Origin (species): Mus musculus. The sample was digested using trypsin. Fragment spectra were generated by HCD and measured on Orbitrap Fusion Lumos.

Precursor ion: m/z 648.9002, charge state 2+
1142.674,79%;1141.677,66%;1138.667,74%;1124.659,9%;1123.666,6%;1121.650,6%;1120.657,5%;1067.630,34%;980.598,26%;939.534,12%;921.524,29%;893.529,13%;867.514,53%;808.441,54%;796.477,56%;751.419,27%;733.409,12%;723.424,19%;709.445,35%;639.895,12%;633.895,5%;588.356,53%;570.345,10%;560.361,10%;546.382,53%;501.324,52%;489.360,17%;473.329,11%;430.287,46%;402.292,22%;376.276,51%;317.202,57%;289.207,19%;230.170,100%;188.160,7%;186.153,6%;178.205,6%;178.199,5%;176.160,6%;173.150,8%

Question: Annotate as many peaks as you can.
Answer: y1 at 376.276 | y2 at 489.360 | y3 at 546.382 | y4 at 709.445 | y5 at 796.477 | y6 at 867.514 | y7 at 980.598 | b1 at 317.202 | b2 at 430.287 | b3 at 501.324 | b4 at 588.356 | b5 at 751.419 | b6 at 808.441 | b7 at 921.524 | b4-H2O at 570.345 | b5-H2O at 733.409 | a1 at 289.207 | a2 at 402.292 | a3 at 473.329 | a4 at 560.361 | a5 at 723.424 | a7 at 893.529 | precursor-H2O 2+ at 639.895 | intact tag at 230.170

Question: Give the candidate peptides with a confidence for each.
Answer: [TMT6plex]-SLASYGLK[TMT6plex] [0.99]